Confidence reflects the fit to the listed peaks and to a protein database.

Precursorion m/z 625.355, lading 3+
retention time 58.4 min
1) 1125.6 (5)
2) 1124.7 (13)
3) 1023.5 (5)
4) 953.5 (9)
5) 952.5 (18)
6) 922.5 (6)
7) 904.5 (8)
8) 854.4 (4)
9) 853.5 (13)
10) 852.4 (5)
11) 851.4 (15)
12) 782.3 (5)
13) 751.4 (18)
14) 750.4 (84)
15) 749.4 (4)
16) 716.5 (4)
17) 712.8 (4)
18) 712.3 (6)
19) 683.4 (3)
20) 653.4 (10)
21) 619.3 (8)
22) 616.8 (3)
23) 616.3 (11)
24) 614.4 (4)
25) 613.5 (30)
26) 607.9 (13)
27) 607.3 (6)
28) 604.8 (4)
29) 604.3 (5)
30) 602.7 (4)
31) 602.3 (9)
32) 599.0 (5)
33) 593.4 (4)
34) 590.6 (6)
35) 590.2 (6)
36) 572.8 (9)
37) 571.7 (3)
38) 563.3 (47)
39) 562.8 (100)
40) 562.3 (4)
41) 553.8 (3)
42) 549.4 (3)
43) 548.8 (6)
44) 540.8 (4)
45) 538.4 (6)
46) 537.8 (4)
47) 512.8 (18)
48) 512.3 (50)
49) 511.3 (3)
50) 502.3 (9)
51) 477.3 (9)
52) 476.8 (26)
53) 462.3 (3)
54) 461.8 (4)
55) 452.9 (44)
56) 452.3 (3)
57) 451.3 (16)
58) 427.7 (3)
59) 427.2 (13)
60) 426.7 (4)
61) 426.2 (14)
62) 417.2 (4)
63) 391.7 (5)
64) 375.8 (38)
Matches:
1) (+304.21)-YASGVAVATPDSK(+304.21): confident
Matched intensity: 66%
From protein: UDP-N-acetylglucosamine--N-acetylmuramyl-(pentapeptide) pyrophosphoryl-undecaprenol N-acetylglucosamine transferase (murG, A0A291Q647)
Protein's organism: Streptomyces formicae
Neutral mass: 1873.043 Da
Stretches of unproven order: Y1-G4, V5-A6
Fragment assignments:
451.3	y1
538.4	y2
653.4	y3
750.4	y4
375.8	y4++
851.4	y5
426.2	y5++
922.5	y6
461.8	y6++
683.4	b4
853.5	b6
952.5	b7
476.8	b7++
1023.5	b8
512.3	b8++
1124.7	b9
562.8	b9++
904.5	y6-H2O
452.9	y6-H2O++
502.3	y7-H2O++
602.3	b10-H2O++
452.3	y1 iso1
751.4	y4 iso1
852.4	y5 iso1
854.4	b6 iso1
953.5	b7 iso1
1125.6	b9 iso1

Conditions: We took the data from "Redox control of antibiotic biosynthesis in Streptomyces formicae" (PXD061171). The material is from Streptomyces formicae. Experimental condition: material: whole-cell biomass; medium: SFM agar; time: 5 days growth. Enzyme: trypsin. Spectra were acquired by CID fragmentation; the instrument was Orbitrap Eclipse. Low-resolution MS/MS; allow 0.5 m/z on fragment masses.